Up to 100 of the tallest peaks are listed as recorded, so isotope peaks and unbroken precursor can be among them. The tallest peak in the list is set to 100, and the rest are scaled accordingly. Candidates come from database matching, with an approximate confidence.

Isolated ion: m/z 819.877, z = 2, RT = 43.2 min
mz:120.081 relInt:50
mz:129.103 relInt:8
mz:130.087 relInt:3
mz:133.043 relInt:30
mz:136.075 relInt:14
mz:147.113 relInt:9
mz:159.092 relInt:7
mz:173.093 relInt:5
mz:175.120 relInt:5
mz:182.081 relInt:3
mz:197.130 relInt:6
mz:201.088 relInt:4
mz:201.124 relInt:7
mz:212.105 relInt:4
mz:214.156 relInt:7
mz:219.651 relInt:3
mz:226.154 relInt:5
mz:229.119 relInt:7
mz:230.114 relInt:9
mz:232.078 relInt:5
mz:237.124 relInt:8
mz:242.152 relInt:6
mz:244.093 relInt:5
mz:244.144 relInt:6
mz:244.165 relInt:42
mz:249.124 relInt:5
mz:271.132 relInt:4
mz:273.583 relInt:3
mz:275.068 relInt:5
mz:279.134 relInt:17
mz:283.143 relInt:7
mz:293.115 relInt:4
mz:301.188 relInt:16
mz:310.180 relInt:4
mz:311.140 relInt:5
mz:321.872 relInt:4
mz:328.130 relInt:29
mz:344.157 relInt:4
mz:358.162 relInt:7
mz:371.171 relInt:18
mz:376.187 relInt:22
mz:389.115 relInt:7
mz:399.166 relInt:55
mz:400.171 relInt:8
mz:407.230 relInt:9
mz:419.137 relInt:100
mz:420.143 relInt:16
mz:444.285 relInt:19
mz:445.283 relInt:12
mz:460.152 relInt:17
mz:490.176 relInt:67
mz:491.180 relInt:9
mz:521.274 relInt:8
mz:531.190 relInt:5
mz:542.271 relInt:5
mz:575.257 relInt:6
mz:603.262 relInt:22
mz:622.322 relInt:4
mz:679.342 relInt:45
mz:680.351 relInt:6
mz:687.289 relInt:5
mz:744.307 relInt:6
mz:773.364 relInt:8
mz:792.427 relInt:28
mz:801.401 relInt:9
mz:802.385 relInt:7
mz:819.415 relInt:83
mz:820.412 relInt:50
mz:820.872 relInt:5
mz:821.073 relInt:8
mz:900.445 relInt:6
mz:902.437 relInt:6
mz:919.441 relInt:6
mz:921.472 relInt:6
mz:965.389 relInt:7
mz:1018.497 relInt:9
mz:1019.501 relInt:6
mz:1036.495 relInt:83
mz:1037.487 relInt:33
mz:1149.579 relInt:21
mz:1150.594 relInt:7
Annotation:
147.113 y1
244.165 y2
407.230 y3
521.274 y4
622.322 y5
679.342 y6
792.427 y7
921.472 y8
1036.495 y9
1149.579 y10
419.137 b3
490.176 b4
603.262 b5
129.103 y1-H2O
130.087 y1-NH3
226.154 y2-H2O
1018.497 y9-H2O
201.124 internal ID-CO
229.119 internal ID
232.078 internal C[Carbamidomethyl]A
358.162 internal IDE
120.081 imm(F)
133.043 imm(C(cam))
136.075 imm(Y)
420.143 b3 iso1
491.180 b4 iso1
680.351 y6 iso1
1019.501 y9-H2O iso1
Call: [Gln->pyro-Glu]-QFC[Carbamidomethyl]AIDELGTNYPK
How sure: near certain
Molecular formula: C73H107N17O24S
Intensity explained: 51%
Backbone bonds with an ion: 11 of 13
Residues whose order the peaks leave open: Q1-C3

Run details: The sample material stems from Homo sapiens. Fragmentation technique: HCD.